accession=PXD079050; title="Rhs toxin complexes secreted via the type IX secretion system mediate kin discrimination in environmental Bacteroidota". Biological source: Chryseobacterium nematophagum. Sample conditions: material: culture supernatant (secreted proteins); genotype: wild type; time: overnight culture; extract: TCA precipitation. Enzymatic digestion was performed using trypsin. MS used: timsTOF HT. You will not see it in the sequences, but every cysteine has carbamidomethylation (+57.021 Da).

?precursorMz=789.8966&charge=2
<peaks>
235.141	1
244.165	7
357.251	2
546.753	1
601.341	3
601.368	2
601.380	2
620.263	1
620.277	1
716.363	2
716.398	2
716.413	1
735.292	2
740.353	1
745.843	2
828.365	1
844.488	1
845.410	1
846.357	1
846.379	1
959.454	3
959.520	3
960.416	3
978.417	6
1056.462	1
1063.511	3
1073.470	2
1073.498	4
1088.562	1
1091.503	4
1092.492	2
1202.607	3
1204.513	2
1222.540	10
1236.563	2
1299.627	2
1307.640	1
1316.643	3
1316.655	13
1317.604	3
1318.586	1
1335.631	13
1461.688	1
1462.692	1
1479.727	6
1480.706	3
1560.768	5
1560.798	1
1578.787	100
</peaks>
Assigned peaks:
mz,ion
235.141,a2
244.165,y2
357.251,y3
601.380,y5
620.263,b5
716.398,y6
735.292,b6
740.353,y12^2
844.488,y7
846.357,b7-NH3
959.520,y8
960.416,b8-H2O
978.417,b8
1063.511,a9
1073.498,b9-H2O
1088.562,y9
1091.503,b9
1202.607,y10
1204.513,b10-H2O
1222.540,b10
1299.627,y11-NH3
1316.655,y11
1317.604,b11-H2O
1318.586,b11-NH3
1335.631,b11
1461.688,y12-H2O
1462.692,y12-NH3
1479.727,y12
1578.787,precursor
Best hit: VYNNEDKDIMIPK, 99%
Modifications: none
Backbone bonds with an ion: 11 of 12
Residues whose order the peaks leave open: P12-K13